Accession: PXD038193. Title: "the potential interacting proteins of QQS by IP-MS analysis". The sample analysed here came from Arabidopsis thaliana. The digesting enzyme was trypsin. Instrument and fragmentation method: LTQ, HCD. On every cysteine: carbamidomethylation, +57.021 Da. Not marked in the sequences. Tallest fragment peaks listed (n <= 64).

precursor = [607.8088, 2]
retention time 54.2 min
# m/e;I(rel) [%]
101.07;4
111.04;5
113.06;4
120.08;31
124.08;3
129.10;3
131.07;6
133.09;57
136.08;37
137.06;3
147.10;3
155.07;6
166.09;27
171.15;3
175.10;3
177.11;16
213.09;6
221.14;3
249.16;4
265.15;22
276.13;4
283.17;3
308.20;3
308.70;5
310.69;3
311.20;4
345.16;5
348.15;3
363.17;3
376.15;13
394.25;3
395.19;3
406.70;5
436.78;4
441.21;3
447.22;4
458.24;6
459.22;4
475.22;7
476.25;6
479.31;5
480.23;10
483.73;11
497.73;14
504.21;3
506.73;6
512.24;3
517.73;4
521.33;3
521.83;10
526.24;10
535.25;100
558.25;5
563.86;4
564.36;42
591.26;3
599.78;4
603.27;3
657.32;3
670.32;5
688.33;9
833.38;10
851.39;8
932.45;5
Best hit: QFSLPDYVVF (confidence 0.99)
Monoisotopic mass: 1213.6019 Da
Matched intensity: 33%
Cleavages seen: 7 of 9
Measured neutral mass: 1213.603 Da
Residues whose order the peaks leave open: Q1-F2, P5-D6
Ions assigned:
166.09  y1
265.15  y2
276.13  b2
363.17  b3
476.25  b4
688.33  b6
851.39  b7
345.16  b3-H2O
458.24  b4-H2O
459.22  b4-NH3
670.32  b6-H2O
833.38  b7-H2O
932.45  b8-H2O
101.07  a1
376.15  internal-PDY
475.22  internal-PDYV
120.08  immonium F
136.08  immonium Y